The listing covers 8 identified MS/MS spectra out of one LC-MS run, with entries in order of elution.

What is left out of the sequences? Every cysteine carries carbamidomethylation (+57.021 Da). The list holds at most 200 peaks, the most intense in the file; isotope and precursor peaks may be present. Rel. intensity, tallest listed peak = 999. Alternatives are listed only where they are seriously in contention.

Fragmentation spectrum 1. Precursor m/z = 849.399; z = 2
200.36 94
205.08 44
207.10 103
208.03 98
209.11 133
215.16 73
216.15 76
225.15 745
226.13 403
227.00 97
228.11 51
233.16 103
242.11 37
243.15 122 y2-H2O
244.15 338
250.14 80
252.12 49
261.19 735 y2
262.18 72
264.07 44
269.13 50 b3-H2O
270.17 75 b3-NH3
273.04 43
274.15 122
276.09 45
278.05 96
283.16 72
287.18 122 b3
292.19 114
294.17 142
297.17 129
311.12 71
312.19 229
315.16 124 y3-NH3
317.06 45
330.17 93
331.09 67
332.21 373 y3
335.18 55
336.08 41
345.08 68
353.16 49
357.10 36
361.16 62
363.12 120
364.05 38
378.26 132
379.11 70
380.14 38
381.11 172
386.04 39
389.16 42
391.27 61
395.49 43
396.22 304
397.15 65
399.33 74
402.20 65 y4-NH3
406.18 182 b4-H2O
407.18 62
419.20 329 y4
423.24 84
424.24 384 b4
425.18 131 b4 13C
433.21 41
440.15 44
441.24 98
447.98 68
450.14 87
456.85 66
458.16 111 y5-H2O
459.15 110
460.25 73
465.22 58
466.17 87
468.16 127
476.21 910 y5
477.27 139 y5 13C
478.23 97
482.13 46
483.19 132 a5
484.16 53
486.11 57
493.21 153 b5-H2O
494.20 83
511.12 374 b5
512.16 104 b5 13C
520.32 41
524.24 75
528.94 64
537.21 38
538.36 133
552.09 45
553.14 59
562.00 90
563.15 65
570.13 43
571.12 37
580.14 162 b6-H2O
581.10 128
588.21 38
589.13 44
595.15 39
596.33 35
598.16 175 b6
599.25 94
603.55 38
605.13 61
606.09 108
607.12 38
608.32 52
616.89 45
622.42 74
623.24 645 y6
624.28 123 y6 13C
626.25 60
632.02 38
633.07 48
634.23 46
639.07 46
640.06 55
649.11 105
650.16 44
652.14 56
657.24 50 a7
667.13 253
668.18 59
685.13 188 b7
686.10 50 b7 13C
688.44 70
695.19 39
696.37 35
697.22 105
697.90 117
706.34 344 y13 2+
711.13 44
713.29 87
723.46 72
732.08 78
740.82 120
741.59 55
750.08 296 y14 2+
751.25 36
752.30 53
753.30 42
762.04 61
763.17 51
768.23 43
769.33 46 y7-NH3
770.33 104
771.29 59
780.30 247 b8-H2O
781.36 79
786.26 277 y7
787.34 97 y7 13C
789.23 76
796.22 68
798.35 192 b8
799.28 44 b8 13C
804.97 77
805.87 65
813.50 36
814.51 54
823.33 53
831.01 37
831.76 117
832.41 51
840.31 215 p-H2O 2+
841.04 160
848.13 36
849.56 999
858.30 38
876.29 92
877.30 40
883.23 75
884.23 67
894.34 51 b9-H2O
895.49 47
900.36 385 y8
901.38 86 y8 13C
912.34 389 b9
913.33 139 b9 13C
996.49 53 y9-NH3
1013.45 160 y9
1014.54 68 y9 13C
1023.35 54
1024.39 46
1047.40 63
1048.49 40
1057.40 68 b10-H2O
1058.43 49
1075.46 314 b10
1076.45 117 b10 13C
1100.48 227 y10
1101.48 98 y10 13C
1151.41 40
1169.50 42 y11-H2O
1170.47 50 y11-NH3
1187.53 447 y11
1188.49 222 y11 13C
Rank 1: AQSHSSSINYFGSANK
Conf.: secure, 99%
Share of listed intensity explained: 45% | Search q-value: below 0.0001 | Precursor neutral mass: 1696.783 Da

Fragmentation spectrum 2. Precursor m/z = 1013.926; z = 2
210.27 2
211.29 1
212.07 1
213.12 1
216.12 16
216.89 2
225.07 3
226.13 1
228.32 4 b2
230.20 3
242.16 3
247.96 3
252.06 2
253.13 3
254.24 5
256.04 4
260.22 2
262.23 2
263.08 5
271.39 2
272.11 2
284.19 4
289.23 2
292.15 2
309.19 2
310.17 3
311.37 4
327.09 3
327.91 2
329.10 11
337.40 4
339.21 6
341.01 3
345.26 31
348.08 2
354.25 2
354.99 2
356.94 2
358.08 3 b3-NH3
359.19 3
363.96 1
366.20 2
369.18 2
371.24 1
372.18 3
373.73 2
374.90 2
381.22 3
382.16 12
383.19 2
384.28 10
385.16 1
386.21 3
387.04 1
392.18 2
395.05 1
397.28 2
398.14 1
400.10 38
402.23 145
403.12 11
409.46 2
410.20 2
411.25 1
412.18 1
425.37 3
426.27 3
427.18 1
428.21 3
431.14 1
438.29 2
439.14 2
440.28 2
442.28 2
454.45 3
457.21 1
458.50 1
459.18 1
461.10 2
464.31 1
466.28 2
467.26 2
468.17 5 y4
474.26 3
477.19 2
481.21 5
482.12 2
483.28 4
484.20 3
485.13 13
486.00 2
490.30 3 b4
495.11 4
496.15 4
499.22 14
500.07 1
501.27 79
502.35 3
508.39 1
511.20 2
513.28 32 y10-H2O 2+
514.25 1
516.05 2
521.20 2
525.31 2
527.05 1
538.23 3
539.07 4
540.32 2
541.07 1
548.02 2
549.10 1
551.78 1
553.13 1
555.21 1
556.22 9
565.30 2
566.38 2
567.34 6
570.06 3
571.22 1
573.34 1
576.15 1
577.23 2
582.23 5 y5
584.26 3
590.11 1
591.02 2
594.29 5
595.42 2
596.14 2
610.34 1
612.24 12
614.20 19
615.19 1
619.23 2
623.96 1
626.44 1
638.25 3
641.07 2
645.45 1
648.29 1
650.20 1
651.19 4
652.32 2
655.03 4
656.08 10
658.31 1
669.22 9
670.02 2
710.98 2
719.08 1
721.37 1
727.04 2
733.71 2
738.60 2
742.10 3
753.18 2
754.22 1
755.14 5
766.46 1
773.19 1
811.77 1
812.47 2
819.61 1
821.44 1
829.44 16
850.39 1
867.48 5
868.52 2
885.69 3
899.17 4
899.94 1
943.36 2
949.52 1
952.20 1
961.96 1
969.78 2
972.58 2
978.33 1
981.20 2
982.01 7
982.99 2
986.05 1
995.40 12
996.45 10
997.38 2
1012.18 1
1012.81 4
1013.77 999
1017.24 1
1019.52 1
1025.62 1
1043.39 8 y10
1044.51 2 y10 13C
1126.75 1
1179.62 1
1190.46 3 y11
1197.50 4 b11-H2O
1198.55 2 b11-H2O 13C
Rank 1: LNM(+15.99)DEFAM(+15.99)GSSTENSAYK
Conf.: probable, 90%
Share of listed intensity explained: 4% | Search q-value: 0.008 | Precursor neutral mass: 2025.837 Da

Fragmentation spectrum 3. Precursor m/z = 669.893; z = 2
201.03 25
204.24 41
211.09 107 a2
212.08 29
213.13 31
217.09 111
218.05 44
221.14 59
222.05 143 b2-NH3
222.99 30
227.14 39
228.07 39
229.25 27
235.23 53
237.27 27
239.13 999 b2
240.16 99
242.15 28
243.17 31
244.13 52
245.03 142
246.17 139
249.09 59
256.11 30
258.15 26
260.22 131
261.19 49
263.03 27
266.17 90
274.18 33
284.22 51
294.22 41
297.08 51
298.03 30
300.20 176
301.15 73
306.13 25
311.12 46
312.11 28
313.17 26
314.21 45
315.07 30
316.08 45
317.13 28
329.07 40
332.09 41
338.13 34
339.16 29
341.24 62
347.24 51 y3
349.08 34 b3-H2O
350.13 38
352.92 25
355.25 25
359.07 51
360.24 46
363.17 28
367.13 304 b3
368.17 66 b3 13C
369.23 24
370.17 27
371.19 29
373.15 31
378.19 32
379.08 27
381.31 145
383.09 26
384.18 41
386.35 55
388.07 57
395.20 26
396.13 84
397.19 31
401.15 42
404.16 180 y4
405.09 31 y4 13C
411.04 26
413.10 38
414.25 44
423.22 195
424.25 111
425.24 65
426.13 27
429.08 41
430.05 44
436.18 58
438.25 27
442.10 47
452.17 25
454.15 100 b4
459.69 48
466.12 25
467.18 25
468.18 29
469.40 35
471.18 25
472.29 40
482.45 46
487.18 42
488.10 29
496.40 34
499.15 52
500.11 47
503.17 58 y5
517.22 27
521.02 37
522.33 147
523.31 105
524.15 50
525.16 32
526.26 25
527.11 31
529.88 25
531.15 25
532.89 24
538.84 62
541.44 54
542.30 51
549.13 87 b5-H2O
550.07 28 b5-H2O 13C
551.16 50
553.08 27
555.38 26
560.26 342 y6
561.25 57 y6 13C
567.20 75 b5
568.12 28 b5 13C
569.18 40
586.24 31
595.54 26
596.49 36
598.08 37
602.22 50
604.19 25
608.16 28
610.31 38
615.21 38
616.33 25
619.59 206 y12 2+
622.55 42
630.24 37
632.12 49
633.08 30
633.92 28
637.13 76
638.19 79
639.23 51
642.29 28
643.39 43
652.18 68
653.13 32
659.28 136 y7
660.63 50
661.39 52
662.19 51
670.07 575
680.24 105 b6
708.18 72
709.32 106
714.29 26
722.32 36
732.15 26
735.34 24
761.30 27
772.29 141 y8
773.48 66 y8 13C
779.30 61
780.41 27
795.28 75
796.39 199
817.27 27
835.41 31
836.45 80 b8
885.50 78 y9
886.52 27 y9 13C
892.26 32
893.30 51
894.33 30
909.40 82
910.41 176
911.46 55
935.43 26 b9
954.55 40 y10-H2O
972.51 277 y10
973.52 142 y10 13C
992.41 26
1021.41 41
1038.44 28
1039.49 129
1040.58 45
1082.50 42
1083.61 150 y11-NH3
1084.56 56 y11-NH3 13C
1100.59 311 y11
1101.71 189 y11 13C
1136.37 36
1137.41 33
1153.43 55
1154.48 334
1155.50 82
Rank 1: THQSILVGVGTVK
Conf.: secure, 99%
Share of listed intensity explained: 34% | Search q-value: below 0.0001 | Precursor neutral mass: 1337.771 Da

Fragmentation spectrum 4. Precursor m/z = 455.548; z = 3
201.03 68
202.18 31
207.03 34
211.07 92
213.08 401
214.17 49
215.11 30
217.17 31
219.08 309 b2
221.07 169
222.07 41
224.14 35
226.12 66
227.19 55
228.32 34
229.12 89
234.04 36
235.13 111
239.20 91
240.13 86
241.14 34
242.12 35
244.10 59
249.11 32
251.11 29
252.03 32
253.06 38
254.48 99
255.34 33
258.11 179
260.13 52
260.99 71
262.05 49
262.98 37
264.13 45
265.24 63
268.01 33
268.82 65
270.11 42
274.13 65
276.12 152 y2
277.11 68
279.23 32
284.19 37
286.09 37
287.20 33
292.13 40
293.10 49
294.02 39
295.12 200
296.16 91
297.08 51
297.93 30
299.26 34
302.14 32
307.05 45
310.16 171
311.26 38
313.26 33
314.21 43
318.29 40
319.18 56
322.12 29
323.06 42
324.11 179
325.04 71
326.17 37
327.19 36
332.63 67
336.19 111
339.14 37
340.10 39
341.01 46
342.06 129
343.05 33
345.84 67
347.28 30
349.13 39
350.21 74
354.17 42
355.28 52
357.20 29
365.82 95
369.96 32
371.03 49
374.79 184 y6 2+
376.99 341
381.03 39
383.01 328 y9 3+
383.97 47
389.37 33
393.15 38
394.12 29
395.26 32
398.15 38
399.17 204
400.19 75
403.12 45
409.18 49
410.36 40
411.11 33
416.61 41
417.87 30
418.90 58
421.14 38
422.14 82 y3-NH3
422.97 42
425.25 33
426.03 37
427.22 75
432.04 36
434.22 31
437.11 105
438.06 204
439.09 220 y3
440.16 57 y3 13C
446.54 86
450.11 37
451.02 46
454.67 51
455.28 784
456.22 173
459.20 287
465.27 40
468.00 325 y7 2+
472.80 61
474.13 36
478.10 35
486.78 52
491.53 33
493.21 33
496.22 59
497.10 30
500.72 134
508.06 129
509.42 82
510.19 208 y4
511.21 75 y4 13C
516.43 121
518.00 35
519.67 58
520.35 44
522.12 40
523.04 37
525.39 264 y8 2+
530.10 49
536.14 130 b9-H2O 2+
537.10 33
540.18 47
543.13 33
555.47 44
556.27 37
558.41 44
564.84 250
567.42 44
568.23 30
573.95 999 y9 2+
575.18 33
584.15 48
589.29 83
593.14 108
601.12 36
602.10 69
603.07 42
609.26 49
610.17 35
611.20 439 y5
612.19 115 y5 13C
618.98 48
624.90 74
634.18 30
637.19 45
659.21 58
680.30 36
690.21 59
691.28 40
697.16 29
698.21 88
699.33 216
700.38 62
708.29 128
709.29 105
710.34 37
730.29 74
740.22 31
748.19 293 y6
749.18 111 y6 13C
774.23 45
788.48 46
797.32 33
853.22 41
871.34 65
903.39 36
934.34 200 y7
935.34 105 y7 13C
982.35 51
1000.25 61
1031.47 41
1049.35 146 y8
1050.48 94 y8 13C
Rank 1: AFPDWHTAYEK
Conf.: secure, 99%
Share of listed intensity explained: 28% | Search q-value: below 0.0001 | Precursor neutral mass: 1363.622 Da

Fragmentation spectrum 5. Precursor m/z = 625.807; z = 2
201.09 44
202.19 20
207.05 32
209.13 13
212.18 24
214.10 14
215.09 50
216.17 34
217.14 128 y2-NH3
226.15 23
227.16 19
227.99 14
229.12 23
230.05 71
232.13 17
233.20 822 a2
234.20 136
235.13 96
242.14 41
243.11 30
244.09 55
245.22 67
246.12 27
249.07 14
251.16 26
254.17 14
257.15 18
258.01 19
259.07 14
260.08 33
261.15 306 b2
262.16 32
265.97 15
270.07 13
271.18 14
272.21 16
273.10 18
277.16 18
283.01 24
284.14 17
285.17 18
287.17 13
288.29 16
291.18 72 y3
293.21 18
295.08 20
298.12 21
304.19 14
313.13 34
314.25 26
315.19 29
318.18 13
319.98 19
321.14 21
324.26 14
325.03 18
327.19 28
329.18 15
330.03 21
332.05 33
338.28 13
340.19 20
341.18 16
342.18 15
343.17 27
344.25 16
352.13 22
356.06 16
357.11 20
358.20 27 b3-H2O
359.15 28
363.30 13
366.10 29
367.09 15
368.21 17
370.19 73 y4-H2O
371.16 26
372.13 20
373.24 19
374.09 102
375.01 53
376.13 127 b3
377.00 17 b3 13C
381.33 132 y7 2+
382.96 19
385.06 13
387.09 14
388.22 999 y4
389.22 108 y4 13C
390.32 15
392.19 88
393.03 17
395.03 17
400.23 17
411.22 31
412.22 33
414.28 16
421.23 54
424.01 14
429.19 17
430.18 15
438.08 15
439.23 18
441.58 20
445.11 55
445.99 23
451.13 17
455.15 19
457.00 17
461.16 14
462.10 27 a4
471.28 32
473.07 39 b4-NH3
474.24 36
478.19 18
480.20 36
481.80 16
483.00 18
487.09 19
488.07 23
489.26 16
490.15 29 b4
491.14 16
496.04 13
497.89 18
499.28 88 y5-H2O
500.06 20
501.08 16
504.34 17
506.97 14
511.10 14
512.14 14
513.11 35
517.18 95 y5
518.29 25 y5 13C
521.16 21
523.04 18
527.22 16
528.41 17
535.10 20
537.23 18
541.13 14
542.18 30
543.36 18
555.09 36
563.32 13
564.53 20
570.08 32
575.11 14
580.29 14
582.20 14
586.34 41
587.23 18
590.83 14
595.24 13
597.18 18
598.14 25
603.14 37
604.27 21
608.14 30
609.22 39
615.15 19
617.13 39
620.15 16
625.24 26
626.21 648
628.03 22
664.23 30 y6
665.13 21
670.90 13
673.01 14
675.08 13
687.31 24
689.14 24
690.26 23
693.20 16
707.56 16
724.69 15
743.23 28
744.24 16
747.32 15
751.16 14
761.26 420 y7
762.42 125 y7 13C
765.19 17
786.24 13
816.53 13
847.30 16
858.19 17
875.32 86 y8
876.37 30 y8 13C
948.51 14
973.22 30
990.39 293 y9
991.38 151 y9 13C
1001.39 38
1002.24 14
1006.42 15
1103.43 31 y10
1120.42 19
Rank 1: FIDNPFEPGSK
Conf.: secure, 99%
Share of listed intensity explained: 47% | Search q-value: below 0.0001 | Precursor neutral mass: 1249.599 Da

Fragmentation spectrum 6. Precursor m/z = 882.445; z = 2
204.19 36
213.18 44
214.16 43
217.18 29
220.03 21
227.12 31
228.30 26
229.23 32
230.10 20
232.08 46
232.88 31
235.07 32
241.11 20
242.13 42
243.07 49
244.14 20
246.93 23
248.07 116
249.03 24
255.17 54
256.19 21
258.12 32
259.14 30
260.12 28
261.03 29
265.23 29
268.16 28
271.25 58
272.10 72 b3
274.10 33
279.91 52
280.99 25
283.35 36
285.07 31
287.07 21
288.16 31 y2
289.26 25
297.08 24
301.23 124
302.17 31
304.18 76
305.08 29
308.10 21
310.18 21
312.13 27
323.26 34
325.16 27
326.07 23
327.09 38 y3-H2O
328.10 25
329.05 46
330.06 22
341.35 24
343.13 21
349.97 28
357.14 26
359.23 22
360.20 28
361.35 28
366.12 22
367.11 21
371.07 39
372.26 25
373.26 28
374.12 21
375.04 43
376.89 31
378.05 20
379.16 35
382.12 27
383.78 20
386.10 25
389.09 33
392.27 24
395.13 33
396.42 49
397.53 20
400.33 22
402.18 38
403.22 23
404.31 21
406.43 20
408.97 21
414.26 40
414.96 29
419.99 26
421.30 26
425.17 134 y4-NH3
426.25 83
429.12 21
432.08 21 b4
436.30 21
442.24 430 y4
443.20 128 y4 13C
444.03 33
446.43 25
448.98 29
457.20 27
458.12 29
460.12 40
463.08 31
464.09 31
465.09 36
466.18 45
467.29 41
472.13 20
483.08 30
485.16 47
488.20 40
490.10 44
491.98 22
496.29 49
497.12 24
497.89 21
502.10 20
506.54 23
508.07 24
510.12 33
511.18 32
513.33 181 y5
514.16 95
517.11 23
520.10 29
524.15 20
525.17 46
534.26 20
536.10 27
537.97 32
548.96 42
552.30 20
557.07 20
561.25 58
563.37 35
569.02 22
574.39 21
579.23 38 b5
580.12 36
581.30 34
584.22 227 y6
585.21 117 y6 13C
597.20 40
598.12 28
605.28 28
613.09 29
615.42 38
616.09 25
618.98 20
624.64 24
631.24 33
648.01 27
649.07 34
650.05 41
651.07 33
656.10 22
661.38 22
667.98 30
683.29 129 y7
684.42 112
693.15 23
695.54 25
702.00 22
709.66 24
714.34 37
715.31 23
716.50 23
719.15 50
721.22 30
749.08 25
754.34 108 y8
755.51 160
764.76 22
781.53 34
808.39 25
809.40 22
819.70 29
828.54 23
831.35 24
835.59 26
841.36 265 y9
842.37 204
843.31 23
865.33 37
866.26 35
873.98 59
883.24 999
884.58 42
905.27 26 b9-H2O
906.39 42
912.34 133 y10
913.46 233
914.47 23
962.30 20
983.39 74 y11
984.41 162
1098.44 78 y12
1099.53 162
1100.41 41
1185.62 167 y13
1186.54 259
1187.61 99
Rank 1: ALSCFSDAASAVAAPGIR
Conf.: secure, 99%
Share of listed intensity explained: 23% | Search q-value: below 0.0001 | Precursor neutral mass: 1762.875 Da

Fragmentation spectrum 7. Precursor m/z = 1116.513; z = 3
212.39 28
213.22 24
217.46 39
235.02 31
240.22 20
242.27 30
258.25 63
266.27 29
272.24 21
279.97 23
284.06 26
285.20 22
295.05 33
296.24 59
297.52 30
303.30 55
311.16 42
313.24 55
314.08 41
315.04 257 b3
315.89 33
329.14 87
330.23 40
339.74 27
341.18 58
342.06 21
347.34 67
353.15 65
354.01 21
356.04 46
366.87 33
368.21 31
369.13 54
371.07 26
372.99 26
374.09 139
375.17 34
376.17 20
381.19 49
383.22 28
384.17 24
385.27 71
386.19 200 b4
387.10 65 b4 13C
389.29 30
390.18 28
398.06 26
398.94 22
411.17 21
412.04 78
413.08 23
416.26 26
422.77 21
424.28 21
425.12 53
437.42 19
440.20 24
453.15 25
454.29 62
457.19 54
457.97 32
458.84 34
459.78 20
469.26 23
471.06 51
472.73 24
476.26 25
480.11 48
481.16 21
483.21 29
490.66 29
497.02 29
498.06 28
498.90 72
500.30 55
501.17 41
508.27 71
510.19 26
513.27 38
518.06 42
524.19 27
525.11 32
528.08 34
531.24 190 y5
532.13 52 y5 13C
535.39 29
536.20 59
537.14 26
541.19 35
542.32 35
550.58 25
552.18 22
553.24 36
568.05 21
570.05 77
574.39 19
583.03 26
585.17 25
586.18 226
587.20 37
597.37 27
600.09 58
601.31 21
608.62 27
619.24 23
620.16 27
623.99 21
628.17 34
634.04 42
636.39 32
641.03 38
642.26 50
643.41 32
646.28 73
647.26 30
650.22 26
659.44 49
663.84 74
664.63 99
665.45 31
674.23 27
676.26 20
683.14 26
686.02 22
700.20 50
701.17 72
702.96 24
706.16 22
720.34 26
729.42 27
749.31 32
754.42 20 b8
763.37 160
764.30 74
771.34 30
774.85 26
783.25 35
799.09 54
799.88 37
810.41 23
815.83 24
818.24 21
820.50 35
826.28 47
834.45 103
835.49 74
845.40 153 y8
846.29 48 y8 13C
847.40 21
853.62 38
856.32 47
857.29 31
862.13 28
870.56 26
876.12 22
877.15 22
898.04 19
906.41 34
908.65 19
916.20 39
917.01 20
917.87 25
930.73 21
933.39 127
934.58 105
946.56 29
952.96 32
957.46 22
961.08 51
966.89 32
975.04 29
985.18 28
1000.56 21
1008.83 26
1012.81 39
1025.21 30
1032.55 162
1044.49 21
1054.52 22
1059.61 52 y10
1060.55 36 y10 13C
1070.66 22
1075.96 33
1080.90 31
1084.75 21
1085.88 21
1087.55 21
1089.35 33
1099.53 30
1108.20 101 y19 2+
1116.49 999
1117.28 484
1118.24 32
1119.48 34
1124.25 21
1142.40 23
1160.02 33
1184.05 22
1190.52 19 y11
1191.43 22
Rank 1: GEQAIAPSSQYGHVENYYYMLTGEQPSEAK
Conf.: probable, 90%
Share of listed intensity explained: 12% | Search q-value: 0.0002 | Precursor neutral mass: 3346.517 Da

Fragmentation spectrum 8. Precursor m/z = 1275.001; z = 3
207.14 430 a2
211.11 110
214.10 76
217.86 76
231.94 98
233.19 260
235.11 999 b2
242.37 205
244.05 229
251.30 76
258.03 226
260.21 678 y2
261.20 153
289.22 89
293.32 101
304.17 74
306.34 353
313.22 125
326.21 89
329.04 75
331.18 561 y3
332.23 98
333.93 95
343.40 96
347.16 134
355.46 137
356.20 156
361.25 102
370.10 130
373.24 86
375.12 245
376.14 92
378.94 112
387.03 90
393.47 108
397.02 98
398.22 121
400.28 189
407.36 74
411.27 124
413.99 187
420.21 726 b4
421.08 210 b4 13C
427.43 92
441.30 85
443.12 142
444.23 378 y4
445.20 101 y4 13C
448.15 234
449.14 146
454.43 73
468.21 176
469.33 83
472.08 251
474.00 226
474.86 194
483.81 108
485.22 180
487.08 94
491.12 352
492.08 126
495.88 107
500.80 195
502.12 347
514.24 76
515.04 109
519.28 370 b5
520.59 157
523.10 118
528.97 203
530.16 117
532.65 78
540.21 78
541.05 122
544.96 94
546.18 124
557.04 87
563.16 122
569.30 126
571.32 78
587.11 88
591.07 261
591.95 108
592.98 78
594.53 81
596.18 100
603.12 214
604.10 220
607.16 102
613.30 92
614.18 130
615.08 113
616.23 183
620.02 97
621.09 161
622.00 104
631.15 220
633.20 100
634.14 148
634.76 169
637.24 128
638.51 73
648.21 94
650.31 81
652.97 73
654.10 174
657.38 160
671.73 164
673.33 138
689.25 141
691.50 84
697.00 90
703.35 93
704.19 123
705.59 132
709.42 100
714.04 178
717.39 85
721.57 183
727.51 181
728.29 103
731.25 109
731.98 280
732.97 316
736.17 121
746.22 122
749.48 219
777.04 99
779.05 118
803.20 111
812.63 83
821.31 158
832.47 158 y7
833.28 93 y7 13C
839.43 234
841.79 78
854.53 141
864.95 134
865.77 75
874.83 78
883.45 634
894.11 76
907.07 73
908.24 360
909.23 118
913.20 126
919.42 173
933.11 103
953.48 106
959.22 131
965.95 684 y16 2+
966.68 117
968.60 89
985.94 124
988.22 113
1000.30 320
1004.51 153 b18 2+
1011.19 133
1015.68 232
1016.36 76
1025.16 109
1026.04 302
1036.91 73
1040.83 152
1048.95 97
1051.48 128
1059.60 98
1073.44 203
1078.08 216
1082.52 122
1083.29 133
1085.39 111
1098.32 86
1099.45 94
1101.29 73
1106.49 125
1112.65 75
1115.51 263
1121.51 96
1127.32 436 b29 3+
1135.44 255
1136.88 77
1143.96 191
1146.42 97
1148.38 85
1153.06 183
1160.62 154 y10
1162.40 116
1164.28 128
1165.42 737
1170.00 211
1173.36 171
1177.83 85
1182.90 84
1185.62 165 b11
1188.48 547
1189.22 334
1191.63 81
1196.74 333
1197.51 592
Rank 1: YAANVETPLLILHGERDDRCPIEQAEQLFIALK
Conf.: secure, 99%
Share of listed intensity explained: 19% | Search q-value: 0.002 | Precursor neutral mass: 3821.981 Da

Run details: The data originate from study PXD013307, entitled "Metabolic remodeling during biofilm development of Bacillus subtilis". The biological source of the sample is Bacillus subtilis subsp. subtilis NCIB 3610 = ATCC 6051 = DSM 10. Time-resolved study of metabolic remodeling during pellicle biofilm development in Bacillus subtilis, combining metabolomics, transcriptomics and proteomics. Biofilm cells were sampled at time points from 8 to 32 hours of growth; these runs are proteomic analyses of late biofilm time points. Conditions of this sample: strain: NCIB 3610; material: pellicle biofilm cells; time: 32 h. Digestion: trypsin. The experiment used HCD for fragmentation. Expect fragment mass errors of up to 0.5 m/z.